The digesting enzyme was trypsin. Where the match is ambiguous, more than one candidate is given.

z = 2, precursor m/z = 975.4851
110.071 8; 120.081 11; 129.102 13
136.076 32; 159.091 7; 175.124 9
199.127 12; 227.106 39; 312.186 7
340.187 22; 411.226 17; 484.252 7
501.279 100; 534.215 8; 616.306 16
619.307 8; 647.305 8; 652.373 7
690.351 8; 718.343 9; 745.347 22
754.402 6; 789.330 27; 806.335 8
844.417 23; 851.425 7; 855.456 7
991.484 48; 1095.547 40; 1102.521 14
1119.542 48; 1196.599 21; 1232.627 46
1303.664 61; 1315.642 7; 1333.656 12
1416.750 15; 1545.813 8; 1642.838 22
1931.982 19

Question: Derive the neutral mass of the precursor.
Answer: It comes to 1948.956 Da, via (m/z − 1.00728) × 2.

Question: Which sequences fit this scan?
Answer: SGYPEIALQFVEDPQTR (0.99)

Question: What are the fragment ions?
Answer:
F immonium: 120.081
Y immonium: 136.076
internal PEI: 340.187
internal PEIA: 411.226
y4-NH3: 484.252
y4: 501.279
b5: 534.215
y5: 616.306
a6: 619.307
b6: 647.305
b7: 718.343
y6: 745.347
y7: 844.417
y8: 991.484
y9-NH3: 1102.521
y9: 1119.542
y10: 1232.627
y11: 1303.664
y12: 1416.750
y14: 1642.838